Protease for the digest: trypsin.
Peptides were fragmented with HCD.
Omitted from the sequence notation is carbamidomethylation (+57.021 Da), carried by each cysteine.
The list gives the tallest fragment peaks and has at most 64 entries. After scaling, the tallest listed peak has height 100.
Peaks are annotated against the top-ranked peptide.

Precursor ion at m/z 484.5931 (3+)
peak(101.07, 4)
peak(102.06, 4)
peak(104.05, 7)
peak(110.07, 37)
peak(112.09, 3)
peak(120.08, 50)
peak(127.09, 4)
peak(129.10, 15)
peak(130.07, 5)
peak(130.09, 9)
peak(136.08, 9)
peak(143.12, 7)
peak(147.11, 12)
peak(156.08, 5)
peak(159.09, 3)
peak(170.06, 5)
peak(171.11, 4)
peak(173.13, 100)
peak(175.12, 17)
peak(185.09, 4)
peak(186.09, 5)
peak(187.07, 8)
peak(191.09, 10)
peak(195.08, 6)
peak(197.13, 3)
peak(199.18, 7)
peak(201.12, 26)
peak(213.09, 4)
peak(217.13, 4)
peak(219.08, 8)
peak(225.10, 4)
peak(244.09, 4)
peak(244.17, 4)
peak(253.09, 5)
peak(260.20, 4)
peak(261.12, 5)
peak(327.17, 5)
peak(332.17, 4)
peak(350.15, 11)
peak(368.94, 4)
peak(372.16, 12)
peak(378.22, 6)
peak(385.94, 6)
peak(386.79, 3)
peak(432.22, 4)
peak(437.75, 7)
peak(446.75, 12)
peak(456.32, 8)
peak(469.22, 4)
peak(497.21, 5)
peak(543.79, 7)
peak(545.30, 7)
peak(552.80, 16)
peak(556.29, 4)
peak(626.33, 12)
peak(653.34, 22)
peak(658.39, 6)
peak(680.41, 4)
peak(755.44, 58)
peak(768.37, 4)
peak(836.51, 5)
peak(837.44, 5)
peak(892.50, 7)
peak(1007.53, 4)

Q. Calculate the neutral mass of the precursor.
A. Result 1450.757 Da; calc: (m/z − 1.00728) × 3.

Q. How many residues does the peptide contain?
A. 12 residues in total.

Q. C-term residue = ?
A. Arginine, symbol R.

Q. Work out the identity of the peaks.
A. imm(Q) = 101.07, imm(E) = 102.06, imm(H) = 110.07, imm(R-NH3) = 112.09, imm(F) = 120.08, a2 = 173.13, y1 = 175.12, internal PD-CO = 185.09, b2 = 201.12, internal PD = 213.09, internal DH-CO = 225.10, internal DH = 253.09, internal PDH = 350.15, y6++ = 378.22, y3 = 432.22, y7-H2O++ = 437.75, y7++ = 446.75, internal FPDH = 497.21, y9-H2O++ = 543.79, y4 = 545.30, y9++ = 552.80, y10++ = 626.33, y5 = 658.39, y6 = 755.44, y7 = 892.50, y8 = 1007.53

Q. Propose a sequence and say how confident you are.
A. SLFPDHPLLQER
Match probability: 0.99

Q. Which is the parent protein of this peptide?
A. 6-phosphogluconolactonase (PGLS, O95336), residues 157 to 168.

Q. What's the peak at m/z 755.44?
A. The peak at m/z 755.44 belongs to y6, i.e. the last 6 residues (PLLQER), charge 1+.

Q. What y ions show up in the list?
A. y1, y3, y4, y5, y6, y7, y8, y9 and y10.

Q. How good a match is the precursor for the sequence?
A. The calculated m/z equals 484.5929; accordingly, the error equals +0.4 ppm.